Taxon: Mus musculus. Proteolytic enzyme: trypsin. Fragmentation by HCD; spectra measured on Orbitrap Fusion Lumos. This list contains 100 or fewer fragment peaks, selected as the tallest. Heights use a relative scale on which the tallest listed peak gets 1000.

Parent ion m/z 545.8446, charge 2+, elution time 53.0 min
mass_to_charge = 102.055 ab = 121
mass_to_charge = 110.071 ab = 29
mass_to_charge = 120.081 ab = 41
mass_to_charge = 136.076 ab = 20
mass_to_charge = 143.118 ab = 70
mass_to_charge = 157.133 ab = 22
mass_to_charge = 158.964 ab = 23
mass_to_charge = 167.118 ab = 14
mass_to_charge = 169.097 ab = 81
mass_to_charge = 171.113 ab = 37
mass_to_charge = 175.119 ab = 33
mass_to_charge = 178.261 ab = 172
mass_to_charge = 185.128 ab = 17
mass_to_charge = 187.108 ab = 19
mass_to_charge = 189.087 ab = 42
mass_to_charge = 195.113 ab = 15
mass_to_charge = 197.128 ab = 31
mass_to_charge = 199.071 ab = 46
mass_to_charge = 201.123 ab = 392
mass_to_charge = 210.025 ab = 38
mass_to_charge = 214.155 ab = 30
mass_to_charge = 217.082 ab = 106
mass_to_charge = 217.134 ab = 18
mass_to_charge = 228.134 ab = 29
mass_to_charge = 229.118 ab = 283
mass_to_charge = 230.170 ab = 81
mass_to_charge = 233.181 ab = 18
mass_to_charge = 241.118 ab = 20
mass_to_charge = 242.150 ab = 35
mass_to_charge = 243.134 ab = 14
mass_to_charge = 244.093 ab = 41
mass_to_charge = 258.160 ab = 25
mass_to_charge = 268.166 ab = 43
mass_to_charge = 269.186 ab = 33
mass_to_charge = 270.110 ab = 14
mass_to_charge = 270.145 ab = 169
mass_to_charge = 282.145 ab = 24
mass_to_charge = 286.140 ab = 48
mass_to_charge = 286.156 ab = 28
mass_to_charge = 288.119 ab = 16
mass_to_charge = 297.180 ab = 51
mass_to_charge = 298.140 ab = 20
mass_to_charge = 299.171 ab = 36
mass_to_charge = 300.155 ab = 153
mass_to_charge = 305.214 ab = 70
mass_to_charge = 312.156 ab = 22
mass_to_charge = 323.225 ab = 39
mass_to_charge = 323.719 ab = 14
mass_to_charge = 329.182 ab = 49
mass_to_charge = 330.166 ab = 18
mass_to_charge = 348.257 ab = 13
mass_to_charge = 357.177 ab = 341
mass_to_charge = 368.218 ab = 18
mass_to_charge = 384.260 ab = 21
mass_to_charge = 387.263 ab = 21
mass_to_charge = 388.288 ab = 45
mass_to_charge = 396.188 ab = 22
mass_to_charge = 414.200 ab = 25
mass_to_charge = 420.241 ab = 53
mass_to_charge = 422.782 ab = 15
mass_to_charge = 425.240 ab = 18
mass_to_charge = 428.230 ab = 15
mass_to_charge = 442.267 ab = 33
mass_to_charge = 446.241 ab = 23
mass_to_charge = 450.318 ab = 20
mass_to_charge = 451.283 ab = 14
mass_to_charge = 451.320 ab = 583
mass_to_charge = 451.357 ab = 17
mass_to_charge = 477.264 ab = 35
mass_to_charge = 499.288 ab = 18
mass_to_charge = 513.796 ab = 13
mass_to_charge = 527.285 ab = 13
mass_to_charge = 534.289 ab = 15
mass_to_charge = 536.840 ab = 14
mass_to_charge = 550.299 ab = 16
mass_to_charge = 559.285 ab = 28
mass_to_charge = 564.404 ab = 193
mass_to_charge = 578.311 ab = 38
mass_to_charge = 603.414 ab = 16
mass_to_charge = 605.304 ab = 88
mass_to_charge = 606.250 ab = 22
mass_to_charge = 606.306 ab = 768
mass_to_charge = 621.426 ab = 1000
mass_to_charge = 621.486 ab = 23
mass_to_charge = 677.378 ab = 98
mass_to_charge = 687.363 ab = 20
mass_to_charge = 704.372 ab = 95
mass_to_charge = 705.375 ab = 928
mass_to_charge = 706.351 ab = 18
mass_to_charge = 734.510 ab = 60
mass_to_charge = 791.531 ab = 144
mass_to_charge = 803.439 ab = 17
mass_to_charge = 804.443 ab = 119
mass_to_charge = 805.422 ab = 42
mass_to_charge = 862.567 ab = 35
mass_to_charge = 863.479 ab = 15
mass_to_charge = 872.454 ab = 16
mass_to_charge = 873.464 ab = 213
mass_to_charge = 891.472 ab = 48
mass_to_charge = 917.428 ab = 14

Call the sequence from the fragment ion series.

With a charge of 2+, the precursor at m/z 545.8446 amounts to 1089.675 Da as a neutral molecule.

y ions in order from the C-terminus, measured from water plus a proton (19.018):
y1 451.320: +432.302 = K(+304.21)
y2 564.404: +113.084 = L/I
y3 621.426: +57.022 = G
y4 734.510: +113.084 = L/I
y5 791.531: +57.021 = G
y6 862.567: +71.036 = A
From the last y ion to the whole peptide (MH+): 228.11 = a gap that may be D + L/I, or E + V (this step gives no order)

b ladder as read from the N-terminus, with a proton (1.007) as the base:
b2 229.118: +228.111 = a gap that may be D + L/I, or E + V, or M + P (this step gives no order)
b3 300.155: +71.037 = A
b4 357.177: +57.022 = G
b6 527.285: +170.108 = a gap that may be A + V, or G + L/I (this step gives no order)
Interval from the last b ion to the full peptide (MH+ less H2O): 545.39 = a gap that may be K(+304.21) + L/I (this step gives no order)

What the steps support is <gap 228.111>AGLGLK[+304.2071]; they leave the rest open. Any L could be I.

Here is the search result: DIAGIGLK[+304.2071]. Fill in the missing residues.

228.111 Da is DI, whose residues add up to 228.111.
Peptide mass: 1089.672 Da (calculated).

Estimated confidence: 0.99
Ions assigned:
- 621.426: y3
- 451.320: y1
- 201.123: a2
- 357.177: b4
- 229.118: b2
- 564.404: y2
- 300.155: b3
- 791.531: y5
- 305.214: intact tag
- 734.510: y4
- 329.182: a4
- 299.171: AGIG internal
- 862.567: y6
- 242.150: IAG internal
- 228.134: GIG internal
- 282.145: b3-18
- 499.288: a6
- 603.414: y3-18
- 536.840: p-18^2
- 527.285: b6